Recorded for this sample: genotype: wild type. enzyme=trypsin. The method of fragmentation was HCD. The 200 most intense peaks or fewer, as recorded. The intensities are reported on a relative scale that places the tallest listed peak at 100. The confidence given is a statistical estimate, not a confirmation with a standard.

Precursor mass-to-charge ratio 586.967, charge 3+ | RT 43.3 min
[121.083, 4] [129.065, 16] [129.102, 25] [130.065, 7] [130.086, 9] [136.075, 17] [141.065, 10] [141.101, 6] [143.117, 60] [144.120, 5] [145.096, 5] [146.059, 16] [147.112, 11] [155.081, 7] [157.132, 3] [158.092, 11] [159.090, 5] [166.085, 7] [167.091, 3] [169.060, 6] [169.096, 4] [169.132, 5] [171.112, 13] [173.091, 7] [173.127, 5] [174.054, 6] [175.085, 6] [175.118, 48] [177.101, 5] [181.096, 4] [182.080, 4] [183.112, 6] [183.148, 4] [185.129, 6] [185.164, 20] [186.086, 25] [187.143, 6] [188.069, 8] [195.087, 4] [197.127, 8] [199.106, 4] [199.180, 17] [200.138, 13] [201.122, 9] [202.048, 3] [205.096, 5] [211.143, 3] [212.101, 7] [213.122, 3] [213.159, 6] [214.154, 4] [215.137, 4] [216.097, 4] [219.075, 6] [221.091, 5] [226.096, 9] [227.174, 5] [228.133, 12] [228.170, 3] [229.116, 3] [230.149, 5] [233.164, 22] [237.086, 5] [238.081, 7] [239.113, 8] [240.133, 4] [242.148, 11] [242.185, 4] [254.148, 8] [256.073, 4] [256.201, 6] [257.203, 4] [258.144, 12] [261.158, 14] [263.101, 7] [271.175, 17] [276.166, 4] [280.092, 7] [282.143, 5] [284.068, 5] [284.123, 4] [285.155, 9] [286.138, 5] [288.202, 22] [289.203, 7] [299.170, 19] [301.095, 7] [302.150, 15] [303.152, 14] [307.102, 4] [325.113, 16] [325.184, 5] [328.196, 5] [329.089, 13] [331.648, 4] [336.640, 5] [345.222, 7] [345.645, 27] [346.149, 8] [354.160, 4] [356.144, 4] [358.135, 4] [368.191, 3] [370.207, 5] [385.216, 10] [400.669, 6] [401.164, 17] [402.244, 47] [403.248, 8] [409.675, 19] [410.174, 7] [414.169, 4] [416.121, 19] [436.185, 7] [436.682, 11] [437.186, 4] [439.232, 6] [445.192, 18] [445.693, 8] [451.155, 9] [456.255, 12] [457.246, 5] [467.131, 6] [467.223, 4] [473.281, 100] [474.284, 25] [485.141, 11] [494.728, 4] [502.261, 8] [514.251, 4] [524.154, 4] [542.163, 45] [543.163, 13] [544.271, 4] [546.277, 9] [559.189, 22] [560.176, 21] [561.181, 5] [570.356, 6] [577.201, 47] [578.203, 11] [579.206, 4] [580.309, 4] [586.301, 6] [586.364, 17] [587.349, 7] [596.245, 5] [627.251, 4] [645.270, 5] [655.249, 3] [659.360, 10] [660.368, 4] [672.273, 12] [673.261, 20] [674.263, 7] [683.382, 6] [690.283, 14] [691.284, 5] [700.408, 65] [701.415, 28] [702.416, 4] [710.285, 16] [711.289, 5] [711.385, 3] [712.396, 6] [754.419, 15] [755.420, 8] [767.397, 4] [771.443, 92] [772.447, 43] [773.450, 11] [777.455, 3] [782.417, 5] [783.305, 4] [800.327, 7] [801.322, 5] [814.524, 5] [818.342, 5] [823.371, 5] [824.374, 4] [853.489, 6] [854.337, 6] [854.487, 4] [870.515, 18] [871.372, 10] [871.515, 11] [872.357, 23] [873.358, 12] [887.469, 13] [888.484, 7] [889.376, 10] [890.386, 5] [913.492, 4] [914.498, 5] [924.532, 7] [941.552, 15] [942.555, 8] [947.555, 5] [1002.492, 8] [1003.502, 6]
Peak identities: int(AG) (129.07), int(GL-CO) (143.12), int(GL-CO) 13C (144.12), int(IA-CO) (157.13), a1 (158.09), int(GL) (171.11), y1 (175.12), int(IA) (185.13), b1 (186.09), int(NI-CO) (200.14), int(LQ-CO) (214.15), int(NI) (228.13), int(SGL-H2O) (240.13), int(LQ) (242.15), int(SGL) (258.14), y2-NH3 (271.18), int(VAN) (285.16), y2 (288.20), y2 13C (289.20), int(GLQ) (299.17), y3-NH3 (328.20), b2-NH3 (329.09), y3 (345.22), int(GLQA) (370.21), y4-NH3 (385.22), y4 (402.24), y4 13C (403.25), b3-NH3 (416.12), y5-NH3 (456.26), y5 (473.28), y5 13C (474.28), b5-H2O (559.19), b5-NH3 (560.18), b5-NH3 13C (561.18), b5 (577.20), b5 13C (578.20), b5 13C2 (579.21), b6-H2O (672.27), b6-NH3 (673.26), b6-NH3 13C (674.26), y7-NH3 (683.38), b6 (690.28), b6 13C (691.28), y7 (700.41), y7 13C (701.42), y7 13C2 (702.42), y8-NH3 (754.42), y8-NH3 13C (755.42), y8 (771.44), y8 13C (772.45), y8 13C2 (773.45), b7-H2O (800.33), b7 (818.34), y9-NH3 (853.49), y9-NH3 13C (854.49), y9 (870.52), b8-H2O (871.37), y9 13C (871.52), b8-NH3 (872.36), b8-NH3 13C (873.36), b8 (889.38), b8 13C (890.39), y10 (941.55), y10 13C (942.56)
Sequence: [+57.0215]-QC[+57.0215]SSGLQAVANIAGGIR
Posterior probability: 0.80
Next best: nothing close